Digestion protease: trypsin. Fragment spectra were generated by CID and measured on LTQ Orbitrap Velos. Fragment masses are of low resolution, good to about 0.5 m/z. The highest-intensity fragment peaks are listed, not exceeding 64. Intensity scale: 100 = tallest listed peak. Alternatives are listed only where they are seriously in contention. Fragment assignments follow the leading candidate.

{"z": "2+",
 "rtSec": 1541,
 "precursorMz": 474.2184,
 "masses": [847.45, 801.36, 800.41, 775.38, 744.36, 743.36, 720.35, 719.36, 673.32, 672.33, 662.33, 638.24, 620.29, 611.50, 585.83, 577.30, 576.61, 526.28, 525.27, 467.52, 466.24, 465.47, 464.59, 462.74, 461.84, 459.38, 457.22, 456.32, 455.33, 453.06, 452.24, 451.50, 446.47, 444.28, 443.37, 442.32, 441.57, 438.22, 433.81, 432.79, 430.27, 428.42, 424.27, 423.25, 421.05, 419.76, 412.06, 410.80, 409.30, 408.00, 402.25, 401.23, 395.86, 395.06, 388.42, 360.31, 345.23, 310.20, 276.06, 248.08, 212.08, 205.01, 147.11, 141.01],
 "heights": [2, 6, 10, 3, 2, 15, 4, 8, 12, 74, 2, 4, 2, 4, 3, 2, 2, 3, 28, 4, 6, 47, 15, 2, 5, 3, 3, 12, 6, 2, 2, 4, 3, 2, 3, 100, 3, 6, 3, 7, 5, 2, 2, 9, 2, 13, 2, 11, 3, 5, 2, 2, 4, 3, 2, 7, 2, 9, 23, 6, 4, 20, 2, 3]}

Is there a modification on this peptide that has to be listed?
Yes. Reportable: oxidation on M1.

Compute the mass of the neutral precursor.
946.422 Da, calculated as (m/z − 1.00728) × 2.

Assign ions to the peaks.
147.11 (y1 +K); 310.20 (y2 +Y); 438.22 (y3 +Q); 525.27 (y4 +S); 672.33 (y5 +F); 743.36 (y6 +A); 800.41 (y7 +G); 205.01 (b2 +M(+15.99)G); 276.06 (b3 +A); 423.25 (b4 +F); 638.24 (b6 +SQ); 801.36 (b7 +Y); 620.29 (b6-18); 248.08 (a3); 465.47 (precursor-18^2); 424.27 (b4 isotope); 526.28 (y4 isotope); 673.32 (y5 isotope); 744.36 (y6 isotope)

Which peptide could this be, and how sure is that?
M(+15.99)GAFSQYK
Reliability: near certain

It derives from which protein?
Aldehyde-alcohol dehydrogenase (adhE1, Q184F6), residues 764 to 771.

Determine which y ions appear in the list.
y1, y2, y3, y4, y5, y6 and y7.

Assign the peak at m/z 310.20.
The m/z 310.20 peak is y2, meaning the last 2 residues (YK), charge 1+.

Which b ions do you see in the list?
b2, b3, b4, b6 and b7.